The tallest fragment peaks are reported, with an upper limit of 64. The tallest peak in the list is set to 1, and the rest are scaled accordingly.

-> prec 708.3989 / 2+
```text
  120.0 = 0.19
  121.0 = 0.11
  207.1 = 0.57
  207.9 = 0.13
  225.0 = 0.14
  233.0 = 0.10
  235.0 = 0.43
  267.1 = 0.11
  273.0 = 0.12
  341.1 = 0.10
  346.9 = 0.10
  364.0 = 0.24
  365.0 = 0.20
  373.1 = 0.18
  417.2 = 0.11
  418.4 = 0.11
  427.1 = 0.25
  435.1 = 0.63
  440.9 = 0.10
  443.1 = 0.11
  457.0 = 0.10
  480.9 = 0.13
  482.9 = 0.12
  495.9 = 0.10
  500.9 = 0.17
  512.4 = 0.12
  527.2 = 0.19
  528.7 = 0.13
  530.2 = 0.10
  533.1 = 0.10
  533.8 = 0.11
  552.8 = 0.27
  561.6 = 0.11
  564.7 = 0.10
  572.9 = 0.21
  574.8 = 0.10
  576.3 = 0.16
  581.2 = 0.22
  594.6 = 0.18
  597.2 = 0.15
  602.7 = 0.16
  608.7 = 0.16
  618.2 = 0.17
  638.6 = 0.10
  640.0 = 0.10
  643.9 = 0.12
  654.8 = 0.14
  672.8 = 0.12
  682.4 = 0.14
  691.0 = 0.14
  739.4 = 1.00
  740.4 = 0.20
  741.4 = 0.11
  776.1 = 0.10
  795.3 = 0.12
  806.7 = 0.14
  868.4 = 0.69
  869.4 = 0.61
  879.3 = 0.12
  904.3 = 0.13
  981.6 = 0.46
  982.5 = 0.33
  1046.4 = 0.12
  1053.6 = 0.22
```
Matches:
1. SFEAIEGPVLVVR, probability 0.99
Modifications: none | Molecular formula: C65H106N16O19 | Explained intensity: 41% | Backbone bonds with an ion: 7 of 12 | Measured neutral mass: 1414.783 Da | Order taken from the database: S1-F2, P8-L10, V11-R13
Fragment annotation: y7 at 739.4, y8 at 868.4, b4 at 435.1, a2 at 207.1, y9 at 981.6, b2 at 235.0, y9 isotope at 982.5, b3 at 364.0, y7 isotope at 740.4, imm(F) at 120.0, y3 at 373.1, y6 at 682.4, b5-H2O at 530.2

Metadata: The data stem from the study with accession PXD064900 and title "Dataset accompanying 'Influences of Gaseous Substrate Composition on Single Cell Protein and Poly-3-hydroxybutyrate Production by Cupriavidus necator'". Sample source (organism): Cupriavidus necator H16. The sample: strain: H16 (ATCC 17699); material: cell pellet; medium: defined minimal medium DSM 55 modified. The proteins had been digested by trypsin. Data acquired on Orbitrap Fusion Lumos. Expect fragment mass errors of up to 0.5 m/z.